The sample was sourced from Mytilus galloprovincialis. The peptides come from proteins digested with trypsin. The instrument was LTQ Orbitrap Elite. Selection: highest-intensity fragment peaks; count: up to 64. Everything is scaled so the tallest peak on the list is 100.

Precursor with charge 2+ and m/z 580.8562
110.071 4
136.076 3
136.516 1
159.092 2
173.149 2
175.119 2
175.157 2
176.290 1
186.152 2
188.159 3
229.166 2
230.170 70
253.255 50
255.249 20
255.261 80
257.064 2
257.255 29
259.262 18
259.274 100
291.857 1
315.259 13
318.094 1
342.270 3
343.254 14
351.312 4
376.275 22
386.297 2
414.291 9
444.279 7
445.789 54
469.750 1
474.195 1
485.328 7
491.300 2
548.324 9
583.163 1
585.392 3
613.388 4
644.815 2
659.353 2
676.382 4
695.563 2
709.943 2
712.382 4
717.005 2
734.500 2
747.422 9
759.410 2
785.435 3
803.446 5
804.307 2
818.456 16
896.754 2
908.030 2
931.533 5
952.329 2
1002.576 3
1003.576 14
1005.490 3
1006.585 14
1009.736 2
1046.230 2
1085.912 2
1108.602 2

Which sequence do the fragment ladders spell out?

The neutral mass is 1159.698 Da for the 2+ precursor at m/z 580.8562.

Start at 19.018 (water plus a proton) and follow the y series from the C-terminus:
y1 376.275: +357.257 = K(+229.16)
y2 491.300: +115.025 = D
y3 548.324: +57.024 = G
y4 676.382: +128.058 = Q
y5 747.422: +71.040 = A
y6 818.456: +71.034 = A
Delta (MH+ - last y): 342.25 = L/I with the terminal +229.16

b fragments, read from the N-terminus, starting with one proton (1.007):
b1 343.254: +342.247 = L/I with the terminal +229.16
b2 414.291: +71.037 = A
b3 485.328: +71.037 = A
b4 613.388: +128.060 = Q
b6 785.435: +172.047 = a gap that could be D + G
Mass difference, last b ion to MH+ minus H2O: 357.26 = K(+229.16)

Calculated mass 1159.697 Da; matched peptide [TMT6plex]-IAAQGDK[TMT6plex]. The masses do not tell L from I, so that choice is not read from the ladders.

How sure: firm
Explained peaks:
tag ion	230.170
a1	315.259
b1	343.254
y1	376.275
a2	386.297
b2	414.291
b3	485.328
y2	491.300
y3	548.324
a4	585.392
b4	613.388
y4-NH3	659.353
y4	676.382
y5	747.422
b6	785.435
y6	818.456